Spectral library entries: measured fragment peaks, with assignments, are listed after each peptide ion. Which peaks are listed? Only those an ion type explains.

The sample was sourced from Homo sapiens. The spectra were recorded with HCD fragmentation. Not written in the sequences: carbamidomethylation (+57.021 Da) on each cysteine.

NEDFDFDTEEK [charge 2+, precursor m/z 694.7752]
    (120.081, 233) <immonium F>
    (129.102, 83) <y1-H2O>
    (130.086, 62) <y1-NH3>
    (147.112, 99) <y1>
    (199.071, 259) <DT-H2O internal>
    (216.097, 602) <a2>
    (217.081, 65) <DT internal>
    (226.082, 410) <b2-H2O>
    (227.066, 174) <b2-NH3>
    (235.107, 89) <DF-CO internal>
    (244.092, 683) <b2>
    (245.075, 53) <ED internal>
    (258.144, 121) <y2-H2O>
    (263.102, 130) <DF internal>
    (276.154, 190) <y2>
    (341.108, 53) <b3-H2O>
    (342.092, 167) <b3-NH3>
    (359.119, 350) <b3>
    (378.128, 87) <DFD internal>
    (387.186, 118) <y3-H2O>
    (405.197, 103) <y3>
    (488.234, 35) <y4-H2O>
    (489.158, 62) <b4-NH3>
    (506.245, 422) <y4>
    (525.196, 43) <DFDF internal>
    (604.181, 28) <b5-NH3>
    (621.273, 310) <y5>
    (750.329, 42) <y6-H2O>
    (768.338, 518) <y6>
    (865.357, 59) <y7-H2O>
    (883.365, 705) <y7>
    (1030.434, 599) <y8>
    (1127.441, 89) <y9-H2O>
    (1145.460, 999) <y9>
    (1274.500, 48) <y10>
Assignment confidence: 99%

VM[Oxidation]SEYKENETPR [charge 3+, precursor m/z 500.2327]
    (136.075, 327) <immonium Y>
    (175.119, 109) <y1>
    (183.112, 111) <b2-CH4SO>
    (189.086, 131) <SE-CO internal>
    (217.081, 188) <SE internal>
    (235.074, 60) <M[Oxidation]S internal>
    (247.110, 213) <b2>
    (255.144, 68) <y2-NH3>
    (272.171, 298) <y2>
    (292.165, 149) <YK internal>
    (364.118, 70) <M[Oxidation]SE internal>
    (373.218, 279) <y3>
    (380.146, 64) <SEY internal>
    (428.713, 52) <y7-NH3^2>
    (437.224, 257) <y7^2>
    (478.898, 252) <precursor-CH4SO^3>
    (502.262, 159) <y4>
    (518.756, 314) <y8^2>
    (519.256, 335) <y8^2 isotope>
    (574.270, 84) <y9-H2O^2>
    (574.772, 108) <y9-H2O^2 isotope>
    (583.272, 88) <y9^2>
    (616.303, 495) <y5>
    (617.788, 108) <y10-H2O^2>
    (618.286, 224) <y10-NH3^2>
    (626.792, 955) <y10^2>
    (627.293, 999) <y10^2 isotope>
    (668.310, 254) <y11-CH4SO^2>
    (668.814, 295) <y11-CH4SO^2 isotope>
    (691.309, 110) <y11-H2O^2>
    (691.804, 114) <y11-NH3^2>
    (700.309, 557) <y11^2>
    (727.335, 82) <y6-H2O>
    (745.345, 728) <y6>
    (873.442, 321) <y7>
    (1036.501, 203) <y8>
Assignment confidence: 99%

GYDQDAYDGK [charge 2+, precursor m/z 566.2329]
    (129.102, 72) <y1-H2O>
    (130.086, 45) <y1-NH3>
    (136.076, 533) <immonium Y>
    (147.113, 63) <y1>
    (193.097, 999) <a2>
    (204.134, 272) <y2>
    (221.093, 224) <b2>
    (244.094, 145) <DQ internal>
    (319.163, 229) <y3>
    (482.230, 85) <y4>
    (553.260, 93) <y5>
    (668.290, 338) <y6>
    (779.323, 63) <y7-NH3>
    (796.347, 75) <y7>
    (911.368, 471) <y8>
Assignment confidence: 99%

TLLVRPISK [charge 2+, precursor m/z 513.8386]
    (72.082, 98) <immonium V>
    (74.061, 62) <a1>
    (84.082, 191) <immonium K-NH3>
    (86.097, 290) <immonium L/I>
    (101.108, 15) <immonium K>
    (112.087, 16) <immonium R-NH3>
    (129.102, 214) <y1-H2O>
    (130.086, 89) <y1-NH3>
    (147.113, 119) <y1>
    (183.149, 16) <PI-CO internal>
    (187.144, 999) <a2>
    (197.129, 14) <b2-H2O>
    (211.144, 17) <PI internal>
    (215.139, 424) <b2>
    (216.138, 39) <y2-H2O>
    (234.145, 110) <y2>
    (328.224, 58) <b3>
    (369.260, 24) <LVR internal>
    (406.772, 158) <y7^2>
    (444.283, 40) <y4>
    (463.313, 131) <y8^2>
    (504.831, 41) <precursor-H2O^2>
    (583.395, 34) <b5>
    (600.384, 87) <y5>
    (681.441, 16) <y6-H2O>
    (699.452, 223) <y6>
    (765.532, 35) <a7>
    (793.530, 57) <b7>
    (795.514, 27) <y7-NH3>
    (812.535, 533) <y7>
    (880.563, 51) <b8>
    (925.629, 19) <y8>
Assignment confidence: 99%

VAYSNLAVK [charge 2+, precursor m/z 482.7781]
    (72.082, 999) <immonium V>
    (84.082, 227) <immonium K-NH3>
    (86.097, 261) <immonium L/I>
    (87.056, 15) <immonium N>
    (129.102, 386) <y1-H2O>
    (130.087, 90) <y1-NH3>
    (136.076, 469) <immonium Y>
    (143.118, 607) <a2>
    (147.113, 156) <y1>
    (157.134, 44) <LA-CO internal>
    (171.113, 359) <b2>
    (185.129, 27) <LA internal>
    (246.182, 52) <y2>
    (299.171, 29) <NLA internal>
    (315.166, 31) <SNL internal>
    (317.219, 89) <y3>
    (386.206, 61) <SNLA internal>
    (397.724, 36) <y7^2>
    (430.302, 17) <y4>
    (478.228, 17) <YSNL internal>
    (544.347, 56) <y5>
    (631.380, 227) <y6>
    (648.335, 17) <b6>
    (794.441, 432) <y7>
    (865.478, 181) <y8>
Assignment confidence: 99%

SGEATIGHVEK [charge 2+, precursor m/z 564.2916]
    (117.067, 132) <a2>
    (129.104, 224) <y1-H2O>
    (130.088, 115) <y1-NH3>
    (145.062, 482) <b2>
    (147.114, 238) <y1>
    (173.094, 145) <AT internal>
    (187.073, 195) <GE internal>
    (195.092, 92) <GH internal>
    (201.089, 209) <EA internal>
    (240.100, 530) <GEA-H2O internal>
    (258.111, 404) <GEA internal>
    (258.147, 162) <y2-H2O>
    (274.106, 698) <b3>
    (276.158, 162) <y2>
    (294.158, 145) <GHV internal>
    (345.144, 206) <b4>
    (375.226, 154) <y3>
    (407.242, 97) <IGHV internal>
    (423.201, 112) <GHVE internal>
    (427.745, 132) <y8^2>
    (428.182, 249) <b5-H2O>
    (446.192, 118) <b5>
    (483.261, 194) <y9-H2O^2>
    (512.287, 208) <y4>
    (520.778, 148) <y10^2>
    (541.270, 94) <b6-H2O>
    (555.290, 231) <precursor-H2O^2>
    (569.310, 957) <y5>
    (682.395, 649) <y6>
    (783.443, 999) <y7>
    (836.470, 118) <y8-H2O>
    (854.481, 772) <y8>
    (981.475, 140) <b10>
    (983.521, 117) <y9>
Assignment confidence: 99%